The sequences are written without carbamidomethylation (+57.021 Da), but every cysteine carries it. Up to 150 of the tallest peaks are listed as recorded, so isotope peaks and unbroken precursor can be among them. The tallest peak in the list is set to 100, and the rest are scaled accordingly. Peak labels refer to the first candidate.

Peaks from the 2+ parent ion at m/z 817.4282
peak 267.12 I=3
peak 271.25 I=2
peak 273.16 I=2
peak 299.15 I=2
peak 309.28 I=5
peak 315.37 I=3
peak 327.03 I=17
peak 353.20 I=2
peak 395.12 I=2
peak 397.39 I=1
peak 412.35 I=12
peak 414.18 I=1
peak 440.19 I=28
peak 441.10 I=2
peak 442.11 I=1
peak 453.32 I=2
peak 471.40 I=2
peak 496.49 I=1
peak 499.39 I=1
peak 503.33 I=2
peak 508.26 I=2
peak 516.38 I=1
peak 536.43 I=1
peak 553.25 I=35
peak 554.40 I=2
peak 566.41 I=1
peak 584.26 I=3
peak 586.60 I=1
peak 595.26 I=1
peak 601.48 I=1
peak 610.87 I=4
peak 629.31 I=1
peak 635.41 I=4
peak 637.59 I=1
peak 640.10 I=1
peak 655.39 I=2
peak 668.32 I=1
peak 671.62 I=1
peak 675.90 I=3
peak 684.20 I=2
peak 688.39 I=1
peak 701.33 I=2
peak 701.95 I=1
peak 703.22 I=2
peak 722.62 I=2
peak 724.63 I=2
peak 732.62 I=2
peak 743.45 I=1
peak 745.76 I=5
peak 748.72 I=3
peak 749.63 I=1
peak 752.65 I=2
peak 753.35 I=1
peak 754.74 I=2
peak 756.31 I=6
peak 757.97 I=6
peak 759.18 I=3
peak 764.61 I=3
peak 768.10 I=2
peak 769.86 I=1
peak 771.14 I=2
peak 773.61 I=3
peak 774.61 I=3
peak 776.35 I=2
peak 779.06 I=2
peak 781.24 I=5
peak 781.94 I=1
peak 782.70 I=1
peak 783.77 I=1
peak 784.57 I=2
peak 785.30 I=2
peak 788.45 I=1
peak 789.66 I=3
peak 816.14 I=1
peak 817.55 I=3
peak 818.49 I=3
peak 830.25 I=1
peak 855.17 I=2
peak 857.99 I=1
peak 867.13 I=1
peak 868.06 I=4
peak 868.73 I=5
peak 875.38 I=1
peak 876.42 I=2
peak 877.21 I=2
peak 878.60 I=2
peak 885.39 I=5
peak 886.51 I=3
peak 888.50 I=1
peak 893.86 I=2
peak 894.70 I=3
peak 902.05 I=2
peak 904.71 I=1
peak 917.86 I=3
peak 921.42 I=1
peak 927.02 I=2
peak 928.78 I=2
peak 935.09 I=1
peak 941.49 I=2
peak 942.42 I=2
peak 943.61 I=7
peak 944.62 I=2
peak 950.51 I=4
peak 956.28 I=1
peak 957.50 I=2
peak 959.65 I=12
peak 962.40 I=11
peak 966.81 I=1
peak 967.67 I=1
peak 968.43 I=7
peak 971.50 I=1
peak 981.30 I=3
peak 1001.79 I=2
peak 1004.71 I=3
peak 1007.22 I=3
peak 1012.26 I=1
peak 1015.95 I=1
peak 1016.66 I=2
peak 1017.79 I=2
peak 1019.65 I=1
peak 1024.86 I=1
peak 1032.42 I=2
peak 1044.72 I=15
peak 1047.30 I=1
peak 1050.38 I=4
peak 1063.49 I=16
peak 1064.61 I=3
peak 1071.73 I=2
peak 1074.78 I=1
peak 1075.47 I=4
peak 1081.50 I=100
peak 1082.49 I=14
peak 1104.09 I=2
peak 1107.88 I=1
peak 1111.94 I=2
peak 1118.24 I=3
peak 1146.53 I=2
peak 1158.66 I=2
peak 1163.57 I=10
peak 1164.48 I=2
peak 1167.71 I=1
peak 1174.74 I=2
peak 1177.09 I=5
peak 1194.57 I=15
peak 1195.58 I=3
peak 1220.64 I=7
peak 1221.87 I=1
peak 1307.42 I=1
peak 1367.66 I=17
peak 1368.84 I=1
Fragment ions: y2 +FT 267.12 | y5 +LGF 584.26 | y7 +TA 756.31 | y8 +E 885.39 | y10 +PV 1081.50 | y11 +I 1194.57 | b3 +[Delta:H(2)C(2)]-DAN 327.03 | b4 +I 440.19 | b5 +I 553.25 | b10 1050.38 | b11 +L 1163.57 | b12 +G 1220.64 | b13 +F 1367.66 | y10-H2O 1063.49 | b9-NH3 962.40 | b4 isotope 441.10 | b5 isotope 554.40 | y8 isotope 886.51 | y10-H2O isotope 1064.61 | y10 isotope 1082.49 | b11 isotope 1164.48 | y11 isotope 1195.58 | b13 isotope 1368.84
Peptide matches: {"[Delta:H(2)C(2)]-DANIIPVETALGFFT": "fairly confident"}
Calculated mass: 1632.8399 Da
Precursor error: +1.2 ppm
Explained intensity: 51%
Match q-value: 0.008
Taxon: Schizosaccharomyces pombe
Observed mass: 1632.842 Da

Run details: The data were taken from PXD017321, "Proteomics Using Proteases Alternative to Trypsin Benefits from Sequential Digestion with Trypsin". Organism of origin: Schizosaccharomyces pombe OY26. Sample conditions: strain: oy26; material: whole cell lysate; extract: in-gel digest with AspN. Protease: Asp-N. Acquisition details: instrument LTQ Orbitrap Elite, fragmentation CID. Fragments were measured at unit resolution, so match them within 0.5 m/z.